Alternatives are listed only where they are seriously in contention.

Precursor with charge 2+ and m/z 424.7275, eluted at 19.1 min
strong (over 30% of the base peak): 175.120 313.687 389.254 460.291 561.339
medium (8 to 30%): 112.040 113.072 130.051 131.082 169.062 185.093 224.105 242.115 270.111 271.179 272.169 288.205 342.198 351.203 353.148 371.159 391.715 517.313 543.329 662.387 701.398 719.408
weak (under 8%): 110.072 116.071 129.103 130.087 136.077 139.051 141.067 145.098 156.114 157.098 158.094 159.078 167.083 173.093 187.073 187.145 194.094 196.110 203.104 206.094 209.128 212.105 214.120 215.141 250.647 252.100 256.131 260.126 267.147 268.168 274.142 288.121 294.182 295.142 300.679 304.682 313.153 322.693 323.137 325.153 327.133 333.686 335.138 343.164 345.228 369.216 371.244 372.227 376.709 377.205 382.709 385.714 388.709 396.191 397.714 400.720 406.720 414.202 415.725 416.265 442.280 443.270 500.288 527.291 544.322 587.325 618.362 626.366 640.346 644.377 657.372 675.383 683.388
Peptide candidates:
* [+42.0106]-SGTTATIR [confident, 99%]
Modifications: acetylation on the N-terminus
Chemical formula: C34H61N11O14
Error: +0.6 ppm
Cleavages seen: 7 of 7
Source protein: 40S ribosomal protein S24 (RpS24, Q9W229)
Species: Drosophila melanogaster
Neutral mass: 847.440 Da
Order not shown by the fragments: none
Explained peaks: b1 = 130.051, internal TA-28 = 145.098, y1-17 = 158.094, a2 = 159.078, b2-18 = 169.062, internal TA = 173.093, y1 = 175.120, internal TT-18 = 185.093, b2 = 187.073, internal TI-28 = 187.145, internal TT = 203.104, internal TI = 215.141, internal TTA-18 = 256.131, a3 = 260.126, b3-18 = 270.111, y2-17 = 271.179, y5-18^2 = 272.169, internal TTA = 274.142, b3 = 288.121, y2 = 288.205, y6-18^2 = 322.693, y7-18^2 = 351.203, b4-18 = 371.159, y3-18 = 371.244, y3-17 = 372.227, y3 = 389.254, precursor-18^2 = 415.725, y4-18 = 442.280, y4 = 460.291, y5-18 = 543.329, y5 = 561.339, y6-18 = 644.377, y6 = 662.387, y7-18 = 701.398, y7 = 719.408

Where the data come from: The sample analysed here came from Drosophila melanogaster. Sample conditions: strain: Schneider 2 (S2) cells; material: cultured cells; medium: Sf-900II serum-free medium. Cleaved with trypsin.